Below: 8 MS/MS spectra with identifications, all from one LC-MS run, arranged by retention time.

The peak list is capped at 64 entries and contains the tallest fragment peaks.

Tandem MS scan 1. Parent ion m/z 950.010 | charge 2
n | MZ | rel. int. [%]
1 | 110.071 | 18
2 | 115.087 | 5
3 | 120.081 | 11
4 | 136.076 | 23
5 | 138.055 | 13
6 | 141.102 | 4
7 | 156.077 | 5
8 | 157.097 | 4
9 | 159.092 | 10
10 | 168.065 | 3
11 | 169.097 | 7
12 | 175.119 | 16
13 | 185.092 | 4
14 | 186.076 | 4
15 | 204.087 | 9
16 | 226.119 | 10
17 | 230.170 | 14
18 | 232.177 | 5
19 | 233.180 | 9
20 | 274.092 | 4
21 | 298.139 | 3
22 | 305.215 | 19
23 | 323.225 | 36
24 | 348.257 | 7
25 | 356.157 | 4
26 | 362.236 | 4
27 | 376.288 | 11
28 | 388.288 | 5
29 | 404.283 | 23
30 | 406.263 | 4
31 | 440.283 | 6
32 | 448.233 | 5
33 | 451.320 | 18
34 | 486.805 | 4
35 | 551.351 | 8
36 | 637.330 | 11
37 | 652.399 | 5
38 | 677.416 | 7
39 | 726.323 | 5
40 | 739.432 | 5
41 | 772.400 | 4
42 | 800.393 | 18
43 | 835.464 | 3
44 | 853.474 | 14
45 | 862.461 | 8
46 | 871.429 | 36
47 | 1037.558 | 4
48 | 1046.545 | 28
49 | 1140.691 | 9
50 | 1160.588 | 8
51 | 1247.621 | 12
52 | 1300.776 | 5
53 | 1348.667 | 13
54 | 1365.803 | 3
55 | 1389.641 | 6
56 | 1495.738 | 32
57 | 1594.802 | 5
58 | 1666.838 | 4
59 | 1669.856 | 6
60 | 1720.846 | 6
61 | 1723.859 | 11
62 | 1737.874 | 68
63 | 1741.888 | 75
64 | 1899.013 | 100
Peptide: (+304.21)-VFTSNPSPAVLC(+57.02)FR
Confidence: 99%
Not ruled out: none close
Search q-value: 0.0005
What each peak is: 120.081: Imm-F | 175.119: y1+ | 305.215: cleaved tag | 376.288: a1+ | 404.283: b1+ | 551.351: b2+ | 652.399: b3+ | 739.432: b4+ | 835.464: b5-H2O+ | 853.474: b5+ | 862.461: y7+ | 1037.558: b7+ | 1046.545: y9+ | 1160.588: y10+ | 1247.621: y11+ | 1348.667: y12+ | 1495.738: y13+ | 1899.013: precursor+

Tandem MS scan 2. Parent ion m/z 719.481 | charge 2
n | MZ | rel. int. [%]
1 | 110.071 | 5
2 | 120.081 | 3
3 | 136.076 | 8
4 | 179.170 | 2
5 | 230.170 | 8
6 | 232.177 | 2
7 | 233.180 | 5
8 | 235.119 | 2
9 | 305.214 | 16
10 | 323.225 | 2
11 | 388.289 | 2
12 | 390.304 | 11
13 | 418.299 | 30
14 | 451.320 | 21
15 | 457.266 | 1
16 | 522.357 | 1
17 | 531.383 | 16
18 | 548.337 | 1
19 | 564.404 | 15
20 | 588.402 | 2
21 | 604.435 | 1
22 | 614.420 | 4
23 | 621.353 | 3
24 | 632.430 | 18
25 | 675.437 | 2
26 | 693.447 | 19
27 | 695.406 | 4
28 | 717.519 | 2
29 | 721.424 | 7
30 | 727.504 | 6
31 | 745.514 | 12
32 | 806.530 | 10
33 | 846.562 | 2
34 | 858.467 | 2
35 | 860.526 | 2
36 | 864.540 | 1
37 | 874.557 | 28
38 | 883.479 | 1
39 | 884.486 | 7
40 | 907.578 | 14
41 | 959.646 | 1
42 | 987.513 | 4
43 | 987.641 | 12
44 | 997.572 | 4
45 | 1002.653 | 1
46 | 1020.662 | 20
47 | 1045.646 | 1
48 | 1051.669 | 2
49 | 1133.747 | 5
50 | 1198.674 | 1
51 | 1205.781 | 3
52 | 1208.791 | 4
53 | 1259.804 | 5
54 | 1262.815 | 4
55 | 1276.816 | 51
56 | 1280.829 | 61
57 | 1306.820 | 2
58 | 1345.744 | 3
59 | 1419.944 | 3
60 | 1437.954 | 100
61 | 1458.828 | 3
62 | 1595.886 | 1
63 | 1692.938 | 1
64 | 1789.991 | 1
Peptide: (+304.21)-ILTIEIK(+304.21)
Confidence: 99%
Not ruled out: none close
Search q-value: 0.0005
Source protein: DnaJ (Hsp40) homolog, subfamily B, member 4 (Dnajb4, A0A9K3Y755)
Location: 199-205
What each peak is: 305.214: cleaved tag | 390.304: a1+ | 418.299: b1+ | 451.320: y1+ | 457.266: internal LTIE | 531.383: b2+ | 564.404: y2+ | 604.435: a3+ | 614.420: b3-H2O+ | 632.430: b3+ | 675.437: y3-H2O+ | 693.447: y3+ | 717.519: a4+ | 727.504: b4-H2O+ | 745.514: b4+ | 806.530: y4+ | 846.562: a5+ | 874.557: b5+ | 907.578: y5+ | 959.646: a6+ | 987.641: b6+ | 1002.653: y6-H2O+ | 1020.662: y6+ | 1437.954: precursor+

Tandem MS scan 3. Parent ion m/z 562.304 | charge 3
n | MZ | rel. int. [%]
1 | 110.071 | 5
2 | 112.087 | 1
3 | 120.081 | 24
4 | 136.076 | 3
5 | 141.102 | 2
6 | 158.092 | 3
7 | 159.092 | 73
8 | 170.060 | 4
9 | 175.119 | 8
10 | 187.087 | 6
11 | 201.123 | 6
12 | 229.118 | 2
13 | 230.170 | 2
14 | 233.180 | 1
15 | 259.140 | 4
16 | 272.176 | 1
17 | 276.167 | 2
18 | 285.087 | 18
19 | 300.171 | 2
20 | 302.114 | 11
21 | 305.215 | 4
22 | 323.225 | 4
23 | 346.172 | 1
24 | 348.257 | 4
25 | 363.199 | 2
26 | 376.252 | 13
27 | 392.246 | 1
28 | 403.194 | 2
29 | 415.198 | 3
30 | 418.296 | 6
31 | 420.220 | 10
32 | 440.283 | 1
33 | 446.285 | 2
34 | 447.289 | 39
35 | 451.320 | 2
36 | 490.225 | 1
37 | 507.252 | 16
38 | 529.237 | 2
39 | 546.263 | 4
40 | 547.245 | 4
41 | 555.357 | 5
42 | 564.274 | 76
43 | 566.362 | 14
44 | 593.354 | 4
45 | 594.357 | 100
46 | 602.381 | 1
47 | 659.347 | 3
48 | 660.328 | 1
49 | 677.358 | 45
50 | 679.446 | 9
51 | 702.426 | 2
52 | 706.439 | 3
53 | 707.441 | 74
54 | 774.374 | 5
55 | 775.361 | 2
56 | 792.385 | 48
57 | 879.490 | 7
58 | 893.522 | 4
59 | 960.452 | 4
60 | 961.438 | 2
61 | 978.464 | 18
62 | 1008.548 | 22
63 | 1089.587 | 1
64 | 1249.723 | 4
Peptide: (+304.21)-AAFLWDLGSGSTR
Confidence: 99%
Not ruled out: none close
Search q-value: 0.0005
What each peak is: 112.087: Imm-R-NH3 | 120.081: Imm-F | 158.092: y1-NH3+ | 159.092: Imm-W | 175.119: y1+ | 201.123: internal DL-CO | 229.118: internal DL | 259.140: y2-NH3+ | 272.176: internal LW-CO | 276.167: y2+ | 300.171: internal LW | 302.114: internal WD | 305.215: cleaved tag | 346.172: y3-NH3+ | 348.257: a1+ | 363.199: y3+ | 376.252: b1+ | 403.194: y4-NH3+ | 415.198: internal LWD | 420.220: y4+ | 447.289: b2+ | 490.225: y5-NH3+ | 507.252: y5+ | 546.263: y6-H2O+ | 547.245: y6-NH3+ | 564.274: y6+ | 566.362: a3+ | 594.357: b3+ | 659.347: y7-H2O+ | 660.328: y7-NH3+ | 677.358: y7+ | 679.446: a4+ | 707.441: b4+ | 774.374: y8-H2O+ | 775.361: y8-NH3+ | 792.385: y8+ | 893.522: b5+ | 960.452: y9-H2O+ | 961.438: y9-NH3+ | 978.464: y9+ | 1008.548: b6+

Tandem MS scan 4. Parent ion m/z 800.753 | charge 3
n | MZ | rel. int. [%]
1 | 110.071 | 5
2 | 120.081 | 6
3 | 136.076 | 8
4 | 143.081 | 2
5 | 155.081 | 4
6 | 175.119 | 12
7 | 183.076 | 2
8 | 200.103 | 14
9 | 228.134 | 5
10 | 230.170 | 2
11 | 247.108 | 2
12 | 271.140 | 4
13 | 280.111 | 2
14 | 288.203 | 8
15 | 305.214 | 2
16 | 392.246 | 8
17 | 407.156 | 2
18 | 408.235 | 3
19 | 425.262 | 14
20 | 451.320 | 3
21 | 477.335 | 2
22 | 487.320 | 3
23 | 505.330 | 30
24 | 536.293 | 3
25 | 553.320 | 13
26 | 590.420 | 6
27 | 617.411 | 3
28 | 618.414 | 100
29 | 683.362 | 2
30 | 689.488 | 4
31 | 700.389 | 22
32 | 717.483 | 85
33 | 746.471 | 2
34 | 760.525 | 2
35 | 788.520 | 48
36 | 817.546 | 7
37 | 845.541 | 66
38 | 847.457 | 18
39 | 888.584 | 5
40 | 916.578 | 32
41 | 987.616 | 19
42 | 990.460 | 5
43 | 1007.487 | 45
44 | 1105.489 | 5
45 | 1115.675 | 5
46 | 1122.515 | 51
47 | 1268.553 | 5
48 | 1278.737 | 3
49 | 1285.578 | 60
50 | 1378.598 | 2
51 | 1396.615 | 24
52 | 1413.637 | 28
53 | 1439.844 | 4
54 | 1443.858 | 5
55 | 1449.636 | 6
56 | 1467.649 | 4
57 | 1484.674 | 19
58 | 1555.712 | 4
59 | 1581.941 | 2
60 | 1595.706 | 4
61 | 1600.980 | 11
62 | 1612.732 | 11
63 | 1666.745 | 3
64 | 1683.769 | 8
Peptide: (+304.21)-SLLVAGAAQYDC(+57.02)FFQHLR
Confidence: 99%
Not ruled out: none close
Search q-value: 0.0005
Source protein: CLIP-associating protein 2 (Clasp2, Q99JD4)
Location: 124-141
What each peak is: 110.071: Imm-H | 120.081: Imm-F | 136.076: Imm-Y | 143.081: internal AA | 175.119: y1+ | 200.103: internal AQ | 228.134: internal VAG | 271.140: internal AAQ | 288.203: y2+ | 305.214: cleaved tag | 392.246: b1+ | 407.156: internal QYD | 408.235: y3-NH3+ | 425.262: y3+ | 477.335: a2+ | 487.320: b2-H2O+ | 505.330: b2+ | 536.293: y4-NH3+ | 553.320: y4+ | 590.420: a3+ | 618.414: b3+ | 683.362: y5-NH3+ | 689.488: a4+ | 700.389: y5+ | 717.483: b4+ | 760.525: a5+ | 788.520: b5+ | 817.546: a6+ | 845.541: b6+ | 847.457: y6+ | 888.584: a7+ | 916.578: b7+ | 987.616: b8+ | 990.460: y7-NH3+ | 1007.487: y7+ | 1105.489: y8-NH3+ | 1115.675: b9+ | 1122.515: y8+ | 1268.553: y9-NH3+ | 1278.737: b10+ | 1285.578: y9+ | 1396.615: y10-NH3+ | 1413.637: y10+ | 1467.649: y11-NH3+ | 1484.674: y11+ | 1555.712: y12+ | 1595.706: y13-NH3+ | 1612.732: y13+ | 1666.745: y14-NH3+ | 1683.769: y14+

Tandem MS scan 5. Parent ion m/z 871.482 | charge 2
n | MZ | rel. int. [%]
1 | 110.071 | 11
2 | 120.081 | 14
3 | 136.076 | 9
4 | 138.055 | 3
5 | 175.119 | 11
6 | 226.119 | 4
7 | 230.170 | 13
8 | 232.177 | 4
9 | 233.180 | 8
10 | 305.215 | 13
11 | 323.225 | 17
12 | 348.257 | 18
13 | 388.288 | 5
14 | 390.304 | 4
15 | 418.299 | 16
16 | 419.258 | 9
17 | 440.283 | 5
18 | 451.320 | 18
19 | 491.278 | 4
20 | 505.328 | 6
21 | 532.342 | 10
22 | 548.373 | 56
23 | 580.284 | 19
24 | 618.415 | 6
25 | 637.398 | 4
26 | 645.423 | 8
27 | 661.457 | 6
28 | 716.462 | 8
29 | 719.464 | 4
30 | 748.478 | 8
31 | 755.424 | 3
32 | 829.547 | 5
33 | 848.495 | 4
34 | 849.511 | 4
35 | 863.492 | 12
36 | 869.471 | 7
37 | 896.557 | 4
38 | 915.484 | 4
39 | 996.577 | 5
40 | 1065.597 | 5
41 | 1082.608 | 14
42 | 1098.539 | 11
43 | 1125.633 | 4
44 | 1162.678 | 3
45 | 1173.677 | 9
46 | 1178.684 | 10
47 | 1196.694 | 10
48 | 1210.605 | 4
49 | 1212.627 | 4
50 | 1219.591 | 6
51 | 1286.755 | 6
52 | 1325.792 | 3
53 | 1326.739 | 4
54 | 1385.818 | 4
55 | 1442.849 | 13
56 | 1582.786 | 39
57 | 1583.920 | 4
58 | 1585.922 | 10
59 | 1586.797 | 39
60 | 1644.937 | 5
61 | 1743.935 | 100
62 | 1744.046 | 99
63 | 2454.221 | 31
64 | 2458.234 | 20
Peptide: (+304.21)-NIIALAFDYNQR
Confidence: 90%
Not ruled out: none close
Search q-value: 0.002
What each peak is: 120.081: Imm-F | 136.076: Imm-Y | 175.119: y1+ | 305.215: cleaved tag | 419.258: b1+ | 532.342: b2+ | 580.284: y4+ | 645.423: b3+ | 716.462: b4+ | 829.547: b5+ | 1162.678: b8+
Likely interfering peptide: (+304.21)-LSLTEFSLPK(+304.21)/2 at m/z 872.03, with 451.320: y1+ | 505.328: b2+ | 548.373: y2+ | 618.415: b3+ | 661.457: y3+ | 719.464: b4+ | 1082.608: b7+

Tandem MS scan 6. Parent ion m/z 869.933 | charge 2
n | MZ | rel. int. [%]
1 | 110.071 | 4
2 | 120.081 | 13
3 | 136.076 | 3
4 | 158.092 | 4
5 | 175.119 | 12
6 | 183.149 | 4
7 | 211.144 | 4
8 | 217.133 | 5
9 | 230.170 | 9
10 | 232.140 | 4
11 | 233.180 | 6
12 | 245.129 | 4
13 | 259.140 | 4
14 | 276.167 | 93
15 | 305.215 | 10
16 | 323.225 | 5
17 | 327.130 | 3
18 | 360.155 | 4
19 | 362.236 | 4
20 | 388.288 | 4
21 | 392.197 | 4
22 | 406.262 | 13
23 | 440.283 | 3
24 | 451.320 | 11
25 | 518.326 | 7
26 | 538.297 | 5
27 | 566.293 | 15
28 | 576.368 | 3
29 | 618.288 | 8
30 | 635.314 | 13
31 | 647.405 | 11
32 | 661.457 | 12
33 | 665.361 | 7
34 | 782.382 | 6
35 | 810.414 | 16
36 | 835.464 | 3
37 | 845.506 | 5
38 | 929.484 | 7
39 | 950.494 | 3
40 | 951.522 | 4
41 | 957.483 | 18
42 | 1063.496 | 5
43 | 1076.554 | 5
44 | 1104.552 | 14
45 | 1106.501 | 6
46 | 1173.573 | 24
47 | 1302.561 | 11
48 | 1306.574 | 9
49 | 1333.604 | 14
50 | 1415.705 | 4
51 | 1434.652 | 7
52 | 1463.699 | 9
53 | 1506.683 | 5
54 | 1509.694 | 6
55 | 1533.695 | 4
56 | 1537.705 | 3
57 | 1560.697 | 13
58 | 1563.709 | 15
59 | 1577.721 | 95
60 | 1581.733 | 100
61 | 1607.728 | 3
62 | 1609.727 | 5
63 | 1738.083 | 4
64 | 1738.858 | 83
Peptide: (+304.21)-TC(+57.02)PFFFPFDTR
Confidence: 99%
Not ruled out: none close
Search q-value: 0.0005
Source protein: E3 ubiquitin-protein ligase TRIP12 (Trip12, F1LP64)
Location: 1570-1580
What each peak is: 120.081: Imm-F | 158.092: y1-NH3+ | 175.119: y1+ | 259.140: y2-NH3+ | 276.167: y2+ | 305.215: cleaved tag | 360.155: internal PFD | 392.197: internal PFF | 406.262: b1+ | 538.297: a2+ | 566.293: b2+ | 618.288: y5-NH3+ | 635.314: y5+ | 782.382: y6+ | 810.414: b4+ | 929.484: a5+ | 957.483: b5+ | 1076.554: a6+ | 1104.552: b6+ | 1173.573: y9+ | 1333.604: y10+ | 1463.699: b9+ | 1738.858: precursor+

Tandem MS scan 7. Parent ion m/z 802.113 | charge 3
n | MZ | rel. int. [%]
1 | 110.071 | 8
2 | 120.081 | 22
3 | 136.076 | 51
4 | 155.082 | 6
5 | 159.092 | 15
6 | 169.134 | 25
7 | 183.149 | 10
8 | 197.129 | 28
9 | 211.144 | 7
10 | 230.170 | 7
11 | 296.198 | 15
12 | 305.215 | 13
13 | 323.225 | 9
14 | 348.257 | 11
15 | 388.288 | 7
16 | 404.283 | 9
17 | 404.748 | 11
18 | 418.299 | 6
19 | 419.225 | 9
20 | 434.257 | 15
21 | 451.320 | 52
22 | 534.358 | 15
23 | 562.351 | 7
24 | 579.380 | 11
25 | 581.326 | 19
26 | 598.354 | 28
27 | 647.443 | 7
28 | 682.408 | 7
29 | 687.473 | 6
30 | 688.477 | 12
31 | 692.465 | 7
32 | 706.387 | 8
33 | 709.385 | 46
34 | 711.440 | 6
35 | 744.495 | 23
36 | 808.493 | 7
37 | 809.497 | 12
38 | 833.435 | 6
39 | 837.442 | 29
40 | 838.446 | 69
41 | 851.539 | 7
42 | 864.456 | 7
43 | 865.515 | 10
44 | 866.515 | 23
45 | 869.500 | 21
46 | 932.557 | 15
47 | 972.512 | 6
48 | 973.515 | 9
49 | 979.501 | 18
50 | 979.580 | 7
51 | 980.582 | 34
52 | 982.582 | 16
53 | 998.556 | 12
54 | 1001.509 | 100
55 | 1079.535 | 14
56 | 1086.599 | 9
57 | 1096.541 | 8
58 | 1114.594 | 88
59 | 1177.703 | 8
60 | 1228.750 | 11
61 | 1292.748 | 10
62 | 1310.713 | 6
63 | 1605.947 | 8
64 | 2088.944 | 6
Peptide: (+304.21)-EFQQYLPVVMGPLM(+15.99)K(+304.21)
Confidence: 99%
Not ruled out: none close
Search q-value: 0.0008
What each peak is: 120.081: Imm-F | 136.076: Imm-Y | 296.198: internal PVV | 305.215: cleaved tag | 404.748: y4++ | 434.257: b1+ | 451.320: y1+ | 534.358: y2-CH4SO+ | 581.326: b2+ | 598.354: y2+ | 647.443: y3-CH4SO+ | 709.385: b3+ | 711.440: y3+ | 744.495: y4-CH4SO+ | 808.493: y4+ | 837.442: b4+ | 865.515: y5+ | 932.557: y6-CH4SO+

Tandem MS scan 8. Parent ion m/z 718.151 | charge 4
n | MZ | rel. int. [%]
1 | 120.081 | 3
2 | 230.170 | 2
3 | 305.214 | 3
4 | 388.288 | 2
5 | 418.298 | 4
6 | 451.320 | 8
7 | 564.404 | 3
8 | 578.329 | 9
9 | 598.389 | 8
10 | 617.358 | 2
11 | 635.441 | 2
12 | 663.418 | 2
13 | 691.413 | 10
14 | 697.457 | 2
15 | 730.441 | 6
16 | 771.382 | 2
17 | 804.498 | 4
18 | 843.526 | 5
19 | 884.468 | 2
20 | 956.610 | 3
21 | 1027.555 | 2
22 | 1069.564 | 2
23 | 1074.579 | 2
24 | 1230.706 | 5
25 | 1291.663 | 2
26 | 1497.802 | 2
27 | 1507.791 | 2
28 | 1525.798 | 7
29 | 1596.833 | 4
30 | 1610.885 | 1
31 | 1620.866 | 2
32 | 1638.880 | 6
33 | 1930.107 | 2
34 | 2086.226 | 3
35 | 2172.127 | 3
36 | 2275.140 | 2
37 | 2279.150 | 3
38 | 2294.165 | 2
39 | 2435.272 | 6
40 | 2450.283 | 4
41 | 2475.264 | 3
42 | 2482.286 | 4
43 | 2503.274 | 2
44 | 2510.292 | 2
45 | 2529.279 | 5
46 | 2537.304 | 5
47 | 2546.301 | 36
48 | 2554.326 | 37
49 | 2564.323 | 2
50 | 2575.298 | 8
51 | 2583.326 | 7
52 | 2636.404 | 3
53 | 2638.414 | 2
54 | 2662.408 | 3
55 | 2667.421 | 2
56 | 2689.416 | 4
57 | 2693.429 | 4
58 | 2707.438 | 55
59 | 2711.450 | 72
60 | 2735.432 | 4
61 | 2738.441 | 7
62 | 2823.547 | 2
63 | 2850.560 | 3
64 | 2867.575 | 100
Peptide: (+304.21)-SPQLILVNMASFPEC(+57.02)TAAAIK(+304.21)
Confidence: 90%
Not ruled out: none close
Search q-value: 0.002
What each peak is: 120.081: Imm-F | 305.214: cleaved tag | 451.320: y1+ | 564.404: y2+ | 617.358: b3+ | 635.441: y3+ | 730.441: b4+ | 843.526: b5+ | 956.610: b6+

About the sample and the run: The sample under study is from Rattus norvegicus. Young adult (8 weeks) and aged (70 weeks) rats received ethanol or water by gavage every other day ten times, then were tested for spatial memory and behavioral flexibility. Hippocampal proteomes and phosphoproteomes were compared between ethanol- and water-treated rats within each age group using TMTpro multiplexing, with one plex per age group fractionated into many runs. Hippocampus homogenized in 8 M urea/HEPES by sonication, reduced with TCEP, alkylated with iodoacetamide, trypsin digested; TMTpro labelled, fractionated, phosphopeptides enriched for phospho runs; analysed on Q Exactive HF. Sample conditions: material: hippocampus; time: aged (70 weeks old at start); tmt mix: ethanol gavage and water gavage rats; fraction: 5. Proteins were cut into peptides with trypsin. Spectra were acquired on Q Exactive HF.